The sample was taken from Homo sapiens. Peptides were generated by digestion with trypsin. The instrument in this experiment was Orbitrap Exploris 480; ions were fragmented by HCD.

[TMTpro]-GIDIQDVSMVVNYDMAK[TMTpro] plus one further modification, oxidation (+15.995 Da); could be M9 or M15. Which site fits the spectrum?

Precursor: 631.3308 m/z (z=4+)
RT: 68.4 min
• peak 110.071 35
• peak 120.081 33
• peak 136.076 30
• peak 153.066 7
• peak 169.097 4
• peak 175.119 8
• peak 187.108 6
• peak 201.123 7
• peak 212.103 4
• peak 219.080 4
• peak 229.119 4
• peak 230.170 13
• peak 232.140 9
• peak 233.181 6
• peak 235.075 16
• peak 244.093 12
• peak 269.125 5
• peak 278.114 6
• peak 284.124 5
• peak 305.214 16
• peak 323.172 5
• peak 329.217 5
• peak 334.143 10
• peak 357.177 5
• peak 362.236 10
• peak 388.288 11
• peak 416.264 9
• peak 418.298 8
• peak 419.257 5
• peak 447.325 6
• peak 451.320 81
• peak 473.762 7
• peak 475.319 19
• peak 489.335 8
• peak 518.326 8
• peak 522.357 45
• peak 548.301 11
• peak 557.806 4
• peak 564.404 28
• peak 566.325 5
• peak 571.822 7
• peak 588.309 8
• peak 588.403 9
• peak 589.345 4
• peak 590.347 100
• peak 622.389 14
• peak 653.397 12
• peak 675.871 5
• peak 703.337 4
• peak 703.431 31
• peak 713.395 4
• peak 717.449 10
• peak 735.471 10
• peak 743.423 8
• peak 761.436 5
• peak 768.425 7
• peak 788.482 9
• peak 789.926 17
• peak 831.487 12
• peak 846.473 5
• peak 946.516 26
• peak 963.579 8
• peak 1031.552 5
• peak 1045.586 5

Site: M9. Peptide: [TMTpro]-GIDIQDVSM[Oxidation]VVNYDMAK[TMTpro]. Compatible with y3 at 653.397 and y4 at 768.425: M9. Not compatible: M15.

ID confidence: very strong
Matched peaks:
imm. Y	136.076
int(VS-H2O)	169.097
int(VS)	187.108
int(ID-CO)	201.123
int(ID)	229.119
int(SM[Oxidation])	235.075
int(QD)	244.093
int(NY)	278.114
intact tag	305.214
int(VSM[Oxidation])	334.143
int(DIQ)	357.177
b1	362.236
a2	447.325
y1	451.320
b2	475.319
y2	522.357
b3	590.347
y3	653.397
b4	703.431
y4	768.425
b5	831.487
b6	946.516
b7	1045.586